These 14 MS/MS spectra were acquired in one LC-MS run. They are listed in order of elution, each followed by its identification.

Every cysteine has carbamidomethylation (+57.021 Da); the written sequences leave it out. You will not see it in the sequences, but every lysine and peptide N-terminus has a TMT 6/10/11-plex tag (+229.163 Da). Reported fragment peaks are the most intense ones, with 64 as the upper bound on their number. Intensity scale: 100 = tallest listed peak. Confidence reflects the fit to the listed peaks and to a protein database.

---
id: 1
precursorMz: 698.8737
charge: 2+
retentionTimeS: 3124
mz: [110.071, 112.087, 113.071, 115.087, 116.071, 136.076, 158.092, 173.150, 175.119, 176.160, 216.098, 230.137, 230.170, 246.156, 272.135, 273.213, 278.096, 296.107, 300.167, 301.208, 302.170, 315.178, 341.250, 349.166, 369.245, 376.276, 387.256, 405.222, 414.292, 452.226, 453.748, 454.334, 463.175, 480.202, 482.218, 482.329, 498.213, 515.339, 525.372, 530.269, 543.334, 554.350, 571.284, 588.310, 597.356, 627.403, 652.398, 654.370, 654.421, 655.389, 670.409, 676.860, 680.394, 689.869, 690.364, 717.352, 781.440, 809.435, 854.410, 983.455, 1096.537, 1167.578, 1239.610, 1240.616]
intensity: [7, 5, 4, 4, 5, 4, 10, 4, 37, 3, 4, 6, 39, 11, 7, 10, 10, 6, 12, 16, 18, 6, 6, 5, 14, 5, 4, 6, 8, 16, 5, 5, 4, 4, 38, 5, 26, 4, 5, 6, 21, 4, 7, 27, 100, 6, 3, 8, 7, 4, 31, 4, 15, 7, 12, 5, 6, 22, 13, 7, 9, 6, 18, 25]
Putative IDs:
- ALEHEPTSQR (99%)
PTMs: only the fixed ones | Elemental formula: C56[13C]4H98N17[15N]O20 | Mass error: +1.4 ppm | Share of listed intensity explained: 40% | Bond coverage: 7 of 9 | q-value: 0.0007 | Precursor neutral mass: 1395.733 Da
Assigned peaks: imm. H (110.07); imm. R-NH3 (112.09); y1-NH3 (158.09); y1 (175.12); cleaved tag (230.17); a1 (273.21); b1 (301.21); b5++ (405.22); b2 (414.29); b6++ (453.75); a3 (515.34); b3 (543.33); y5-NH3 (571.28); y5 (588.31); a4 (652.40); b4 (680.39); precursor-H2O++ (689.87); precursor-NH3++ (690.36); y6 (717.35); a5 (781.44); b5 (809.44); y7 (854.41); y8 (983.46); y9 (1096.54)

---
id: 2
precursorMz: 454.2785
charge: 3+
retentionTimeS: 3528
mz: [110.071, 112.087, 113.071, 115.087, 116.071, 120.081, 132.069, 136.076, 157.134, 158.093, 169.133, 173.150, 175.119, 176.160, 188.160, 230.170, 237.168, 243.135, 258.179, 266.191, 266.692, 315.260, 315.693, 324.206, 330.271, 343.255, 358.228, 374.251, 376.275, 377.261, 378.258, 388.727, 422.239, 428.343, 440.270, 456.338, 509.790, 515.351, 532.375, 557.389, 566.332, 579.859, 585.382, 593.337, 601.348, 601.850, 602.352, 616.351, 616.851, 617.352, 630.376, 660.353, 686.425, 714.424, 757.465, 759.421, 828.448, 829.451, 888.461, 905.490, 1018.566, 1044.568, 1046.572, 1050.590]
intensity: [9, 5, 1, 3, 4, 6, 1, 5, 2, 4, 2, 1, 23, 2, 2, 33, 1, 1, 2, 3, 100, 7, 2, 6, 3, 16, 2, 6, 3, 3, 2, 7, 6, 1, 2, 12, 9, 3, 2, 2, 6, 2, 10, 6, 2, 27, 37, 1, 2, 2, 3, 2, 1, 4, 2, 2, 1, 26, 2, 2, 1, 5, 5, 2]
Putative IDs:
- IIEEDKR (99%)
PTMs: only the fixed ones | Elemental formula: C54[13C]8H107N13[15N]2O18 | Mass error: +0.7 ppm | Share of listed intensity explained: 62% | Bond coverage: 6 of 6 | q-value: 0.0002 | Precursor neutral mass: 1359.814 Da
Assigned peaks: imm. R-NH3 (112.09); y1-NH3 (158.09); y1 (175.12); cleaved tag (230.17); internal IE (243.14); y2-NH3++ (258.18); y2++ (266.69); a1 (315.26); y3-NH3++ (315.69); y3++ (324.21); b1 (343.26); y4++ (388.73); a2 (428.34); b2 (456.34); y6++ (509.79); y2-NH3 (515.35); y2 (532.38); a3 (557.39); b3 (585.38); y3-NH3 (630.38); a4 (686.43); b4 (714.42); y4-NH3 (759.42); b5 (829.45); y5-NH3 (888.46); y5 (905.49); y6 (1018.57)

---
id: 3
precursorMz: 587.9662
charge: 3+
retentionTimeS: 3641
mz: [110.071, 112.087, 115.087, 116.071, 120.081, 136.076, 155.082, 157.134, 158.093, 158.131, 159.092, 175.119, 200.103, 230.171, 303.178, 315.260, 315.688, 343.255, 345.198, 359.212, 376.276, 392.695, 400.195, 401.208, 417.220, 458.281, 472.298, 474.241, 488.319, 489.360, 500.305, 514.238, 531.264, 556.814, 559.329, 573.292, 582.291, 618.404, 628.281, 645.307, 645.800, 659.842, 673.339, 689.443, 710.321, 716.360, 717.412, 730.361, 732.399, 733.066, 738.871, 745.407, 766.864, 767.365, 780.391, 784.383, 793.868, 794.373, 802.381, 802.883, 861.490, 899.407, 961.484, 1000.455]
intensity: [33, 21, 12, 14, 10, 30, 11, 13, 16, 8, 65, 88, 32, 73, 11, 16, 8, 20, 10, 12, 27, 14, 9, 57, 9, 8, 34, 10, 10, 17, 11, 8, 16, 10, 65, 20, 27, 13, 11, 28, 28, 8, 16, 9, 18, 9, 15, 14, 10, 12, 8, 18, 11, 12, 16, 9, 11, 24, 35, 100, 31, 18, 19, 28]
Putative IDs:
- IESWTDRNNNQR (99%)
PTMs: only the fixed ones | Elemental formula: C70[13C]4H117N24[15N]O25 | Mass error: +0.6 ppm | Share of listed intensity explained: 56% | Bond coverage: 10 of 11 | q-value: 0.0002 | Precursor neutral mass: 1760.877 Da
Assigned peaks: imm. R-NH3 (112.09); y1-NH3 (158.09); imm. W (159.09); y1 (175.12); cleaved tag (230.17); y2 (303.18); a1 (315.26); b1 (343.26); y6-NH3++ (392.70); y3-NH3 (400.20); y6++ (401.21); y3 (417.22); b2 (472.30); y4-NH3 (514.24); y4 (531.26); b3 (559.33); precursor-NH3+++ (582.29); y5-NH3 (628.28); y5 (645.31); y10++ (645.80); b9++ (673.34); y11++ (710.32); a4 (717.41); b10++ (730.36); b4 (745.41); y6-NH3 (784.38); y7-NH3 (899.41); b6 (961.48); y8-NH3 (1000.46)

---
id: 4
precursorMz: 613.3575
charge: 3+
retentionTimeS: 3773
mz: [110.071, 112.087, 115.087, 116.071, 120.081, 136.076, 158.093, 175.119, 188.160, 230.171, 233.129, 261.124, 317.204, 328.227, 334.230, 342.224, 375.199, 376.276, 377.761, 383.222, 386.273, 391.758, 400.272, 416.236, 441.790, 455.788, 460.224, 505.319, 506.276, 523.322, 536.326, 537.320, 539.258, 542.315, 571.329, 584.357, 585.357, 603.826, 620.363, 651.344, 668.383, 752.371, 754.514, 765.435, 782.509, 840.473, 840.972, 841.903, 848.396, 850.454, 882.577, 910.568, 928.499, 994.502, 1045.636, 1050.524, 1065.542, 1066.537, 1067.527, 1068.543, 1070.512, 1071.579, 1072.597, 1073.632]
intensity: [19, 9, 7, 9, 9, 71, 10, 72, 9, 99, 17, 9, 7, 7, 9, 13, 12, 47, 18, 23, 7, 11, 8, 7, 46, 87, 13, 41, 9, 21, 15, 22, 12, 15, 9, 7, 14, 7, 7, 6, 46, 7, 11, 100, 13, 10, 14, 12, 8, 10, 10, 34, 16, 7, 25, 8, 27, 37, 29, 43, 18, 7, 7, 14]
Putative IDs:
- RPVTVQYPYEK (99%)
PTMs: only the fixed ones | Elemental formula: C80[13C]8H138N18[15N]2O22 | Mass error: +0.2 ppm | Share of listed intensity explained: 54% | Bond coverage: 8 of 10 | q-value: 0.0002 | Precursor neutral mass: 1837.051 Da
Assigned peaks: imm. R-NH3 (112.09); imm. Y (136.08); cleaved tag (230.17); internal YP-CO (233.13); internal YP (261.12); b4++ (342.22); y1 (376.28); y4++ (383.22); b1 (386.27); b5++ (391.76); b6++ (455.79); y2 (505.32); b7++ (537.32); y3 (668.38); a5 (754.51); y4 (765.44); b5 (782.51); a6 (882.58); b6 (910.57); y5 (928.50); a7 (1045.64); b7 (1073.63)

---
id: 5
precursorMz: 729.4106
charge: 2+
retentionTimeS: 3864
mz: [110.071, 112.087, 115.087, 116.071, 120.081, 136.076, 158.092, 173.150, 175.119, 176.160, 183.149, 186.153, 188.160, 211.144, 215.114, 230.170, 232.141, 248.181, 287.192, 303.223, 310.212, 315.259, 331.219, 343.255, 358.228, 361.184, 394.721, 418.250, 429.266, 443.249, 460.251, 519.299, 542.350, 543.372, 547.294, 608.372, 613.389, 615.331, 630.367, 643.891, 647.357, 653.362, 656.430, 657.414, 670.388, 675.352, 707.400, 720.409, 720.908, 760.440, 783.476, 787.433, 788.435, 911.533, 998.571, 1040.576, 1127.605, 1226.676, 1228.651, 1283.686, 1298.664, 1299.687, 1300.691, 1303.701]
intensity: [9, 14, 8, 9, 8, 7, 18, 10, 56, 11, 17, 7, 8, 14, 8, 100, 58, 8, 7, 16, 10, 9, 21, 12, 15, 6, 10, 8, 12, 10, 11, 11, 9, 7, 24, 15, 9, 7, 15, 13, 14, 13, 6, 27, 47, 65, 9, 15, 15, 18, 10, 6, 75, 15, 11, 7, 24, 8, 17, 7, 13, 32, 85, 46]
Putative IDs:
- TSEQIPIVEGR (99%)
PTMs: only the fixed ones | Elemental formula: C60[13C]4H109N16[15N]O21 | Mass error: -1.5 ppm | Share of listed intensity explained: 60% | Bond coverage: 9 of 10 | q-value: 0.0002 | Precursor neutral mass: 1456.807 Da
Assigned peaks: imm. R-NH3 (112.09); y1-NH3 (158.09); y1 (175.12); internal IP-CO (183.15); internal IP (211.14); y2-NH3 (215.11); cleaved tag (230.17); y2 (232.14); a1 (303.22); internal PIV (310.21); b1 (331.22); y3 (361.18); b2 (418.25); y4 (460.25); a3 (519.30); b3 (547.29); a4 (647.36); y6-NH3 (653.36); y6 (670.39); b4 (675.35); precursor-H2O++ (720.41); precursor-H2O++ M+1 (720.91); a5 (760.44); y7 (783.48); b5 (788.44); y8 (911.53); b7 (998.57); y9 (1040.58); y10 (1127.61); b9 (1226.68)

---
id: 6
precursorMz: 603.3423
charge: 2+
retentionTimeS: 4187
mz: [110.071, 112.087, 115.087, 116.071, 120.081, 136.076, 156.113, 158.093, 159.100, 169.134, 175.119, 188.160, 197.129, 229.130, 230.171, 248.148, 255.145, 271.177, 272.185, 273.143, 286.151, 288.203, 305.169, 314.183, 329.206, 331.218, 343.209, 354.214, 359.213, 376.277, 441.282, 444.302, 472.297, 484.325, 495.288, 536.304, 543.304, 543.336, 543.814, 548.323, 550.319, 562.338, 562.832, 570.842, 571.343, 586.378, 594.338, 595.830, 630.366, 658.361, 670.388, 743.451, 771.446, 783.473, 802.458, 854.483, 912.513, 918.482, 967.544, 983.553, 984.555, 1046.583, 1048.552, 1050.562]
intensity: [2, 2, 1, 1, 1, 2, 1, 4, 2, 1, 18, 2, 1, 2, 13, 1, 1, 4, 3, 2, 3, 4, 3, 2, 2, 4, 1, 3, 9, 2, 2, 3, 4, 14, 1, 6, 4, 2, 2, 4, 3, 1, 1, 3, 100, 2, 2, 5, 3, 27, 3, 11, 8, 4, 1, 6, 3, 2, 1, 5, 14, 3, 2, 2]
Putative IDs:
- EIADIM(+15.99)LR (99%)
PTMs: oxidation on M6 | Elemental formula: C49[13C]4H93N12[15N]O16S | Mass error: +1.0 ppm | Share of listed intensity explained: 71% | Bond coverage: 7 of 7 | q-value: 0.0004 | Precursor neutral mass: 1204.670 Da
Assigned peaks: imm. R-NH3 (112.09); y1-NH3 (158.09); y1 (175.12); cleaved tag (230.17); y2-NH3 (271.18); y2 (288.20); a1 (331.22); b1 (359.21); a2 (444.30); b2 (472.30); y4-CH4SO (484.33); b3 (543.34); y4 (548.32); precursor-CH4SO++ (571.34); precursor-H2O++ (594.34); a4 (630.37); b4 (658.36); y6-CH4SO (670.39); a5 (743.45); b5 (771.45); y7-CH4SO (783.47); b6-CH4SO (854.48); b6 (918.48)

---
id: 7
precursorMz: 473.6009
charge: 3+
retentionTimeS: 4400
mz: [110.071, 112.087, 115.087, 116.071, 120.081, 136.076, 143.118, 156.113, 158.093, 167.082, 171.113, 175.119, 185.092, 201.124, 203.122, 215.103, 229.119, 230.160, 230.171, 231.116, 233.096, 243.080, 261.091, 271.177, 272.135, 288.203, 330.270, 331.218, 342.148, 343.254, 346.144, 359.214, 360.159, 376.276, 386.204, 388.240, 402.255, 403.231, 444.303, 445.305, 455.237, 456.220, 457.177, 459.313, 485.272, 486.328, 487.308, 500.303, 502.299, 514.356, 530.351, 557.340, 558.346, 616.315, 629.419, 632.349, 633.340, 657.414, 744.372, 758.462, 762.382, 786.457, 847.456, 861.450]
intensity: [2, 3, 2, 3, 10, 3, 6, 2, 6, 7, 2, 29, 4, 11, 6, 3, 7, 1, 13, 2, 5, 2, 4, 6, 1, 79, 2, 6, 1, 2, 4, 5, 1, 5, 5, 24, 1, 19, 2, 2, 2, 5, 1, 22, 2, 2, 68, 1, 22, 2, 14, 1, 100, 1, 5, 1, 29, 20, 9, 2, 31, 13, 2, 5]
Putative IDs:
- TGVAVEMVDLR (99%)
PTMs: only the fixed ones | Elemental formula: C58[13C]4H108N15[15N]O19S | Mass error: +0.5 ppm | Share of listed intensity explained: 89% | Bond coverage: 10 of 10 | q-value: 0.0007 | Precursor neutral mass: 1417.781 Da
Assigned peaks: imm. R-NH3 (112.09); internal VA-CO (143.12); y1-NH3 (158.09); internal VA (171.11); y1 (175.12); internal VE-CO (201.12); internal MV-CO (203.12); internal VD (215.10); internal VE (229.12); cleaved tag (230.17); internal MV (231.12); internal EM-CO (233.10); internal EM-H2O (243.08); internal EM (261.09); y2-NH3 (271.18); y2 (288.20); b1 (331.22); internal VEM-H2O (342.15); internal MVD (346.14); internal VEM (360.16); y3-NH3 (386.20); b2 (388.24); y3 (403.23); a3 (459.31); y4-NH3 (485.27); b3 (487.31); y4 (502.30); a4 (530.35); b4 (558.35); y5-NH3 (616.32); a5 (629.42); y5 (633.34); b5 (657.41); y6-H2O (744.37); a6 (758.46); y6 (762.38); b6 (786.46); y7 (861.45)

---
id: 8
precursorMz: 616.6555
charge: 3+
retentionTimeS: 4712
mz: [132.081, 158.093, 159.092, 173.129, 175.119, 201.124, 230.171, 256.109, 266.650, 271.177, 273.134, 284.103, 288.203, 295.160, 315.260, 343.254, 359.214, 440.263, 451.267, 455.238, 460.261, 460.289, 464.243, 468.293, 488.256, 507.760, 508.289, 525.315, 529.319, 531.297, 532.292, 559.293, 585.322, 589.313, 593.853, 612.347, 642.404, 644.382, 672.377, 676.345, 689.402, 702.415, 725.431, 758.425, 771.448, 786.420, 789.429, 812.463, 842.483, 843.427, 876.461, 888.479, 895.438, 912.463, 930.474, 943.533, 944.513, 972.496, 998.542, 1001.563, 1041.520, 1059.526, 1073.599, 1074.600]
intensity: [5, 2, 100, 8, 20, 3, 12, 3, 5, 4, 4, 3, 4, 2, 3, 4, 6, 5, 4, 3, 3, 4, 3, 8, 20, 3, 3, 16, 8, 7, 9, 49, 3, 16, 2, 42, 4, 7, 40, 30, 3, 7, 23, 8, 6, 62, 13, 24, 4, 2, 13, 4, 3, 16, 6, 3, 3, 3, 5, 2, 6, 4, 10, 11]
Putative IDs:
- EEALNWSLSGPM(+15.99)LR (99%)
PTMs: oxidation on M12 | Elemental formula: C78[13C]4H131N20[15N]O25S | Mass error: -0.2 ppm | Share of listed intensity explained: 80% | Bond coverage: 12 of 13 | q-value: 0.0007 | Precursor neutral mass: 1846.945 Da
Assigned peaks: y1-NH3 (158.09); imm. W (159.09); internal SL-CO (173.13); y1 (175.12); internal SL (201.12); cleaved tag (230.17); y4++ (266.65); y2-NH3 (271.18); y2 (288.20); y5++ (295.16); b1 (359.21); a2 (460.26); y4-CH4SO (468.29); b2 (488.26); y5-CH4SO (525.32); a3 (531.30); y4 (532.29); b3 (559.29); y5 (589.31); y6-CH4SO (612.35); a4 (644.38); b4 (672.38); y6 (676.35); y7-CH4SO (725.43); a5 (758.43); b5 (786.42); y7 (789.43); y8-CH4SO (812.46); y8 (876.46); a6 (944.51); b6 (972.50); y9-CH4SO (998.54); b7-H2O (1041.52); b7 (1059.53)
Probable second peptide in the scan: LADLEATLR, 2+, precursor 615.87. Ions: y4 (460.29); b3 (529.32); b4 (642.40); y6 (702.42); b5 (771.45); b6 (842.48); y8 (888.48); b7 (943.53)

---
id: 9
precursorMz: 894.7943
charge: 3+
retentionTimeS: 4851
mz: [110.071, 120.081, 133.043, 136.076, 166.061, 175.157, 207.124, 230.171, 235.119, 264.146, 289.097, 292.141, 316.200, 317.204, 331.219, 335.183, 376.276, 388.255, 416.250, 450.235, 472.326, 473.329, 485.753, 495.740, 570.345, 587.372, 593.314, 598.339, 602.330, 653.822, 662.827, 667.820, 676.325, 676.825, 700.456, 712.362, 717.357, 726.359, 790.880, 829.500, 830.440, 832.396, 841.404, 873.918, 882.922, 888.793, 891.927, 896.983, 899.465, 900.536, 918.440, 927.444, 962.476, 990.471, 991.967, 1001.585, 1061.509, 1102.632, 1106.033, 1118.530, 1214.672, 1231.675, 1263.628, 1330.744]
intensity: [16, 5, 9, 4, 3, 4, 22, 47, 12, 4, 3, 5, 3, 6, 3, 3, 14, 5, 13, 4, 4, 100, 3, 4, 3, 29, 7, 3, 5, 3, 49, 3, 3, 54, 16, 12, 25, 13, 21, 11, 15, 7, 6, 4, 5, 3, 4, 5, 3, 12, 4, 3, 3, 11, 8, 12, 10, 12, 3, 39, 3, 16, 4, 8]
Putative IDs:
- WWDLCAGPHVETTAELNPK (99%)
PTMs: only the fixed ones | Elemental formula: C116[13C]8H186N28[15N]2O34S | Mass error: -2.5 ppm | Share of listed intensity explained: 80% | Bond coverage: 17 of 18 | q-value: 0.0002 | Precursor neutral mass: 2681.361 Da
Assigned peaks: imm. H (110.07); imm. C(cam) (133.04); internal PH-CO (207.12); cleaved tag (230.17); internal PH (235.12); internal CAG (289.10); internal GPH (292.14); y1 (376.28); a1 (388.26); b1 (416.25); y2 (473.33); y3-NH3 (570.35); y3 (587.37); b2 (602.33); b9-H2O++ (667.82); b9++ (676.83); y4 (700.46); b3 (717.36); b10++ (726.36); b11++ (790.88); y5 (829.50); b4 (830.44); b12-H2O++ (832.40); b12++ (841.40); b13-H2O++ (882.92); precursor-H2O+++ (888.79); b13++ (891.93); y6 (900.54); b14-H2O++ (918.44); b14++ (927.44); a5 (962.48); b5 (990.47); b15++ (991.97); y7 (1001.59); b6 (1061.51); y8 (1102.63); b7 (1118.53); y9 (1231.68); y10 (1330.74)

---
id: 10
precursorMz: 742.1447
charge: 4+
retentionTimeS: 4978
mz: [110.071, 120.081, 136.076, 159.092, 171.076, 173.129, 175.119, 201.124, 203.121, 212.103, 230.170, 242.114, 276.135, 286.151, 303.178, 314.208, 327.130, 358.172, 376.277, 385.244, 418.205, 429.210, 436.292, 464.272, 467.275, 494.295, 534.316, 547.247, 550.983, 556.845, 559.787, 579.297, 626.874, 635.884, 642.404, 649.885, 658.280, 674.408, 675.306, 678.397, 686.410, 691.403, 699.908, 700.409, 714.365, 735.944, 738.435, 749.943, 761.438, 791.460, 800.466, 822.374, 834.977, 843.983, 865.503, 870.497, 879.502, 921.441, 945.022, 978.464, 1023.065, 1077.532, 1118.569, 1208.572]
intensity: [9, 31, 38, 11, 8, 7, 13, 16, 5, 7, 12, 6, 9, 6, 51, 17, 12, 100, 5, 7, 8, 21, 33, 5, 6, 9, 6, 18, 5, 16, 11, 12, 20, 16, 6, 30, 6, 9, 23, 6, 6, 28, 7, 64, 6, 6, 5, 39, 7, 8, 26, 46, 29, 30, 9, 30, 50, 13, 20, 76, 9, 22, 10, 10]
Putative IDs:
- GVQKPGSWTVTSAMVGVFQEDQR (99%)
PTMs: only the fixed ones | Elemental formula: C125[13C]8H211N33[15N]2O39S | Mass error: -1.2 ppm | Share of listed intensity explained: 67% | Bond coverage: 17 of 22 | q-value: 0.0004 | Precursor neutral mass: 2964.550 Da
Assigned peaks: imm. F (120.08); imm. W (159.09); internal TV-CO (173.13); y1 (175.12); internal TV (201.12); cleaved tag (230.17); internal PGS (242.11); internal FQ (276.14); y2-NH3 (286.15); y2 (303.18); y3 (418.21); b4++ (436.29); y4 (547.25); b7++ (556.85); b8++ (649.89); y5-NH3 (658.28); y5 (675.31); b9-H2O++ (691.40); b9++ (700.41); b10++ (749.94); b11-H2O++ (791.46); b11++ (800.47); y6 (822.37); b12-H2O++ (834.98); b12++ (843.98); b13-H2O++ (870.50); b13++ (879.50); y7 (921.44); b14++ (945.02); y8 (978.46); b16++ (1023.07); y9 (1077.53); y10 (1208.57)

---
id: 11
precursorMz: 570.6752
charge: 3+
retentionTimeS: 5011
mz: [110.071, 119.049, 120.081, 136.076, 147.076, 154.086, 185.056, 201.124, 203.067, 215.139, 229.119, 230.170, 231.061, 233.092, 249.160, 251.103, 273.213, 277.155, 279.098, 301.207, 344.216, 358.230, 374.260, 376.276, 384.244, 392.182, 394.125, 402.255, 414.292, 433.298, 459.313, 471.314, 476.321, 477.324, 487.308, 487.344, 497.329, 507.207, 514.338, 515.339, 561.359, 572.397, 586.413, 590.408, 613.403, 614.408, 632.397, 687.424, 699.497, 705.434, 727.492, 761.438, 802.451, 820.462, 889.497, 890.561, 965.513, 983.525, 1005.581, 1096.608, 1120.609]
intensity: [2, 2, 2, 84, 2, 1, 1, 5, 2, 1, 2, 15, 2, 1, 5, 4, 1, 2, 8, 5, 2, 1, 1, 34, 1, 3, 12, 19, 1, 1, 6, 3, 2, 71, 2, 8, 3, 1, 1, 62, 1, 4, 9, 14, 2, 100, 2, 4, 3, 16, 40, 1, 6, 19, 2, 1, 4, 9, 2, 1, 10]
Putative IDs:
- ATLVIYDDLTK (99%)
PTMs: only the fixed ones | Elemental formula: C73[13C]8H134N14[15N]2O23 | Mass error: +1.2 ppm | Share of listed intensity explained: 95% | Bond coverage: 10 of 10 | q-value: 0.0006 | Precursor neutral mass: 1709.004 Da
Assigned peaks: imm. Y (136.08); internal DL-CO (201.12); internal DD-CO (203.07); internal TL (215.14); internal DL (229.12); cleaved tag (230.17); internal DD (231.06); internal IY-CO (249.16); internal YD-CO (251.10); a1 (273.21); internal IY (277.16); internal YD (279.10); b1 (301.21); y4-H2O++ (344.22); a2 (374.26); y1 (376.28); b2-H2O (384.24); internal IYD (392.18); internal YDD (394.13); b2 (402.26); y2-H2O (459.31); y2 (477.32); a3 (487.34); b3-H2O (497.33); internal IYDD (507.21); b3 (515.34); y3-H2O (572.40); a4 (586.41); y3 (590.41); b4 (614.41); y4-H2O (687.42); a5 (699.50); y4 (705.43); b5 (727.49); y5-H2O (802.45); y5 (820.46); b6 (890.56); y6-H2O (965.51); y6 (983.53); b7 (1005.58); y7 (1096.61); b8 (1120.61)

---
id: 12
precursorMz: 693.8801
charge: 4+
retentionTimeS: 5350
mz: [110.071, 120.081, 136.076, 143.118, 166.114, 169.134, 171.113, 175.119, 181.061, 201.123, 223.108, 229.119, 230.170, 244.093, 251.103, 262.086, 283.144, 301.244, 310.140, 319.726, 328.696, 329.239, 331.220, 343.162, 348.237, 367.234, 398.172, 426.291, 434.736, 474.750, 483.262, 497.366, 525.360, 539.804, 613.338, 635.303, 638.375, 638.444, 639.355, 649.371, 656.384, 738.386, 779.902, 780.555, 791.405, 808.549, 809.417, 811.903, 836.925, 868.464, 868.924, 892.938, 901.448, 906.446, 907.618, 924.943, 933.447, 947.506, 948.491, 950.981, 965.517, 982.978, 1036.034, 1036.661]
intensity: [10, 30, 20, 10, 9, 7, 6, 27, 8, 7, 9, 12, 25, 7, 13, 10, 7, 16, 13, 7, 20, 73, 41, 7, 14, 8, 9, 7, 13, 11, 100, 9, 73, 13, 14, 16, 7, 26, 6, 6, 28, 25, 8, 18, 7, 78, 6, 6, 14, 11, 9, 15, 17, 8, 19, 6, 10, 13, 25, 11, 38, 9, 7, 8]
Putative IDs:
- VPVLGIVENM(+15.99)SYFIPPDLPDRR (99%)
PTMs: oxidation on M10 | Elemental formula: C124[13C]4H203N30[15N]O35S | Mass error: +1.1 ppm | Share of listed intensity explained: 90% | Bond coverage: 16 of 21 | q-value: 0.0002 | Precursor neutral mass: 2771.491 Da
Assigned peaks: imm. F (120.08); imm. Y (136.08); internal LG-CO (143.12); y2++ (166.11); internal LG (171.11); y1 (175.12); internal VE-CO (201.12); internal SY-CO (223.11); internal VE (229.12); cleaved tag (230.17); internal EN (244.09); internal SY (251.10); internal NM(+15.99) (262.09); a1 (301.24); internal PPD (310.14); y5++ (328.70); b1 (329.24); y2 (331.22); internal VEN (343.16); internal PVLG (367.23); internal SYF (398.17); b2 (426.29); y7++ (434.74); y8-NH3++ (474.75); y8++ (483.26); a3 (497.37); b3 (525.36); y9++ (539.80); y10++ (613.34); internal PPDLPD (635.30); y5-H2O (638.38); b4 (638.44); y5-NH3 (639.36); y5 (656.38); y12++ (738.39); y13-CH4SO++ (779.90); a6 (780.56); b6 (808.55); y13++ (811.90); y14-CH4SO++ (836.93); y7 (868.46); y14++ (868.92); y15-CH4SO++ (901.45); b7 (907.62); y15++ (933.45); y8-H2O (947.51); y8-NH3 (948.49); y16-CH4SO++ (950.98); y8 (965.52); y16++ (982.98); b8 (1036.66)

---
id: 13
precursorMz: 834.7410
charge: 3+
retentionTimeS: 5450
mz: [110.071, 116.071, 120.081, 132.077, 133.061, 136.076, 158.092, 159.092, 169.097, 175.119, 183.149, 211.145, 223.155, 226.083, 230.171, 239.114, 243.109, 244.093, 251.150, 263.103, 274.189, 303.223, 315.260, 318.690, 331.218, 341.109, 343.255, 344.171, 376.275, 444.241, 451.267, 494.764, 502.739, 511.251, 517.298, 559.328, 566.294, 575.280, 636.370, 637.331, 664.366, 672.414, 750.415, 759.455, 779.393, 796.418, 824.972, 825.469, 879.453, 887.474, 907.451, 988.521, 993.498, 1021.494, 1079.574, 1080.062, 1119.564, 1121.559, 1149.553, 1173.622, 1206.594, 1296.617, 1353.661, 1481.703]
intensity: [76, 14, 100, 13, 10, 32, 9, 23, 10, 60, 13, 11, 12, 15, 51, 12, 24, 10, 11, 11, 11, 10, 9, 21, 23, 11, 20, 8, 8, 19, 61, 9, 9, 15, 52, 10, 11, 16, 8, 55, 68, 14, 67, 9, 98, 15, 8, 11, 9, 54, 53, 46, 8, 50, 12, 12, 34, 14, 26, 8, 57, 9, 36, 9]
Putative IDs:
- TWFDQNQFSMTHLADYLR (99%)
PTMs: only the fixed ones | Elemental formula: C111[13C]4H165N28[15N]O32S | Mass error: +0.4 ppm | Share of listed intensity explained: 80% | Bond coverage: 16 of 17 | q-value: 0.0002 | Precursor neutral mass: 2501.201 Da
Assigned peaks: imm. H (110.07); imm. F (120.08); imm. Y (136.08); y1-NH3 (158.09); imm. W (159.09); y1 (175.12); internal HL-CO (223.16); cleaved tag (230.17); internal TH (239.11); internal QN (243.11); internal DQ (244.09); internal HL (251.15); internal FD (263.10); a1 (303.22); b1 (331.22); y7++ (444.24); y3 (451.27); y8++ (494.76); b2 (517.30); y4 (566.29); a3 (636.37); y5 (637.33); b3 (664.37); y6 (750.42); b4 (779.39); a5 (879.45); y7 (887.47); b5 (907.45); y8 (988.52); a6 (993.50); b6 (1021.49); y9 (1119.56); a7 (1121.56); b7 (1149.55); y10 (1206.59); b8 (1296.62); y11 (1353.66)

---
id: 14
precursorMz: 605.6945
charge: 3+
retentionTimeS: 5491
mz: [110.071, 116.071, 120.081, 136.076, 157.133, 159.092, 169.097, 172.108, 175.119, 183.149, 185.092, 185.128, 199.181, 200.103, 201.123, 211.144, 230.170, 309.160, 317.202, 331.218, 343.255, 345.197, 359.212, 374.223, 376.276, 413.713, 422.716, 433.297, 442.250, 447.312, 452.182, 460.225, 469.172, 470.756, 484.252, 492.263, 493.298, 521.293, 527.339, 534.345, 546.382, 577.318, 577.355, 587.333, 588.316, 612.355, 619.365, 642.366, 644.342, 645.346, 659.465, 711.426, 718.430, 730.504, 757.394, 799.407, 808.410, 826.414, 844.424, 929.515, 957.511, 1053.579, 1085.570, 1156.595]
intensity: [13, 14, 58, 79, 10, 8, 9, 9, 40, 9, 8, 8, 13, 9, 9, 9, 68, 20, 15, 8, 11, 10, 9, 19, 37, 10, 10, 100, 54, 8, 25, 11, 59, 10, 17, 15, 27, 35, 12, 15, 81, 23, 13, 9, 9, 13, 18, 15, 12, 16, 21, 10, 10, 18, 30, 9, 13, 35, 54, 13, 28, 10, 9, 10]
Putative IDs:
- SPLDDSLQAILGK (99%)
PTMs: only the fixed ones | Elemental formula: C75[13C]8H141N17[15N]2O25 | Mass error: +3.4 ppm | Share of listed intensity explained: 39% | Bond coverage: 11 of 12 | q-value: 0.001 | Precursor neutral mass: 1814.062 Da
Assigned peaks: cleaved tag (230.17); b1 (317.20); y1 (376.28); y2 (433.30); b3 (527.34); y3 (546.38); b4 (642.37); y4 (659.47); y5 (730.50); b5 (757.39); b6-H2O (826.41); b6 (844.42); a7 (929.52); b7 (957.51); b8 (1085.57); b9 (1156.60)

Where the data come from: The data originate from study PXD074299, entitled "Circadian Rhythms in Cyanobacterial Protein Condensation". Source organism: Synechococcus elongatus PCC 7942 = FACHB-805. Sample details: strain: PCC 7942; time: dawn; extract: soluble supernatant fraction. Digestion: trypsin. MS instrument: Orbitrap Fusion Lumos | fragmentation: HCD.